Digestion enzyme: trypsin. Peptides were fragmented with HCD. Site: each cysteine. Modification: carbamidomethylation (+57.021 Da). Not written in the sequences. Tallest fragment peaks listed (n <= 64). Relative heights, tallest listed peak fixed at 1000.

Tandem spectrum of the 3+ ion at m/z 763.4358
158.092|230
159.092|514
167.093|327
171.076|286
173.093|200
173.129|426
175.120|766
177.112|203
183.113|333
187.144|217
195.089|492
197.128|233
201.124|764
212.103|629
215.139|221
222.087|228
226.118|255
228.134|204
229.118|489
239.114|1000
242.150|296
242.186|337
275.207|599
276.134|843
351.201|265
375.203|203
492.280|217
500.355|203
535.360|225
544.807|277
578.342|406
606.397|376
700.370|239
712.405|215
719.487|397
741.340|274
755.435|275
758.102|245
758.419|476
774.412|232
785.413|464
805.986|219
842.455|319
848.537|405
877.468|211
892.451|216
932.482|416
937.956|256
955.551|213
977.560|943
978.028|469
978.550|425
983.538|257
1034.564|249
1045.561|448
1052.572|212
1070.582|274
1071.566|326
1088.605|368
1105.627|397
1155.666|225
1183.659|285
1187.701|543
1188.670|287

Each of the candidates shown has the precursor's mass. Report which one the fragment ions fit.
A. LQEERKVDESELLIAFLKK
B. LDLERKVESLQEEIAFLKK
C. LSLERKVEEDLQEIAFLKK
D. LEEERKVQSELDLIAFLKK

LDLERKVESLQEEIAFLKK, choice B. Matched b and y ions by option: 7 for A, 13 for B, 9 for C and 6 for D.

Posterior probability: 99%
Peak assignments: y8+ 977.560; a2+ 201.124; y2+ 275.207; b2+ 229.118; y13-H2O++ 758.419; b13++ 785.413; y6+ 719.487; y9+ 1105.627; y5+ 606.397; y9-NH3+ 1088.605; b10+ 1183.659; y9-NH3++ 544.807; b6+ 755.435; b9+ 1070.582; y4+ 535.360; a10+ 1155.666; b8++ 492.280; b9-H2O+ 1052.572; b15++ 877.468